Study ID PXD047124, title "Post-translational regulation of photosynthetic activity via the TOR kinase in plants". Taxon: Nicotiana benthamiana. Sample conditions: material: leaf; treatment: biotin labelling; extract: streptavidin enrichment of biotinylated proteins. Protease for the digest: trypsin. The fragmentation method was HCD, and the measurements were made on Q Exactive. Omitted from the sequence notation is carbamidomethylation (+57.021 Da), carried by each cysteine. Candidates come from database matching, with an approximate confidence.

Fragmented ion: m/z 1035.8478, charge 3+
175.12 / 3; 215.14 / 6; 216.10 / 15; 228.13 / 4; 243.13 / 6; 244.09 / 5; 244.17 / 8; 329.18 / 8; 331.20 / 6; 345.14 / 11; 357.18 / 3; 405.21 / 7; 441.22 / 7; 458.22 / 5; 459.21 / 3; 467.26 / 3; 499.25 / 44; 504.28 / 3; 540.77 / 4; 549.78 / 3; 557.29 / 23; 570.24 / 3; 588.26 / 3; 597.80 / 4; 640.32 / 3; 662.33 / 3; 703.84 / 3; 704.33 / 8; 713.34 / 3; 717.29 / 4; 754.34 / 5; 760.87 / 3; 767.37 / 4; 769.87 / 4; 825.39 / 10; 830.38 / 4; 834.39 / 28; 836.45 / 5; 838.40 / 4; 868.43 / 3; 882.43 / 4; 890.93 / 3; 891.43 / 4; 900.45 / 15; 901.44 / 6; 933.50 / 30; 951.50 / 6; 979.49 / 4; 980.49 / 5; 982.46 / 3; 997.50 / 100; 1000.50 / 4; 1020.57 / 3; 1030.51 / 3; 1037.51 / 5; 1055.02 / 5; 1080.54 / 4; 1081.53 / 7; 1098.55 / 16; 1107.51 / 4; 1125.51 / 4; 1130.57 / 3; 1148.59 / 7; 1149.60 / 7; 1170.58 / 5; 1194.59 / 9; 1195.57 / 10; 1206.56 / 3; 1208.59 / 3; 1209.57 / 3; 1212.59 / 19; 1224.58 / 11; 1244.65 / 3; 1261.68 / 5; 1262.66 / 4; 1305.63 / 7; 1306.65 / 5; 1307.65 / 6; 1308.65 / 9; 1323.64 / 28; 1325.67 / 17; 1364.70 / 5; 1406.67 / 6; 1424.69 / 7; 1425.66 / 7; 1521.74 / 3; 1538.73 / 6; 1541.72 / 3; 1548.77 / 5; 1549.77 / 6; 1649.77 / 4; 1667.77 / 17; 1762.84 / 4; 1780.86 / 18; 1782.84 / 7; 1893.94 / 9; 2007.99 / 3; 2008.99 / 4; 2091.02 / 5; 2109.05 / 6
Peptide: ELTDEELASHVVTNEILNTPPVM(+15.99)PESPK [99%]
Mods: oxidation on M23
Chemical formula: C134H217N33O49S
Monoisotopic mass: 3104.5224 Da
Precursor error: -0.3 ppm
Bond coverage: 20 of 27
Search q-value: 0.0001
Measured neutral mass: 3104.522 Da
Order not fixed by the main ion series: E1-L2, T3-D4, A8-H10, P21-V22, P24-E25, P27-K28
Assigned peaks: y2 +PK = 244.17, y3 +S = 331.20, y5 +PE = 557.29, y6 +M(+15.99) = 704.33, y8 +PV = 900.45, y9 +P = 997.50, y9++ = 499.25, y10 +T = 1098.55, y10++ = 549.78, y11 +N = 1212.59, y12 +L = 1325.67, b2 +EL = 243.13, b4 +TD = 459.21, b5 +E = 588.26, b6 +E = 717.29, b7 +L = 830.38, b10 +ASH = 1125.51, b11 +V = 1224.58, b12 +V = 1323.64, b12++ = 662.33, b13 +T = 1424.69, b14 +N = 1538.73, b14++ = 769.87, b15 +E = 1667.77, b15++ = 834.39, b16 +I = 1780.86, b16++ = 890.93, b17 +L = 1893.94, b18 +N = 2007.99, b19 +T = 2109.05, b19++ = 1055.02, y8-CH4SO = 836.45, y8-H2O = 882.43, y9-CH4SO = 933.50, y9-H2O = 979.49, y9-NH3 = 980.49, y9-CH4SO++ = 467.26, y10-H2O = 1080.54, y10-NH3 = 1081.53, y10-H2O++ = 540.77, y11-CH4SO = 1148.59, y11-H2O = 1194.59, y11-NH3 = 1195.57, y11-H2O++ = 597.80, y12-CH4SO = 1261.68, y12-H2O = 1307.65, y12-NH3 = 1308.65, b5-H2O = 570.24, b11-H2O = 1206.56, b12-H2O = 1305.63, b13-H2O = 1406.67, b13-H2O++ = 703.84, b14-H2O++ = 760.87, b15-H2O = 1649.77, b15-H2O++ = 825.39, b16-H2O = 1762.84, b19-H2O = 2091.02, a2 = 215.14, int. TN = 216.10, int. LN = 228.13, int. NE = 244.09, int. LNT = 329.18, int. TNE = 345.14, int. NEI = 357.18, int. PPVM(+15.99) = 441.22, int. TNEI = 458.22, b16++ isotope = 891.43, y11-CH4SO isotope = 1149.60, b18 isotope = 2008.99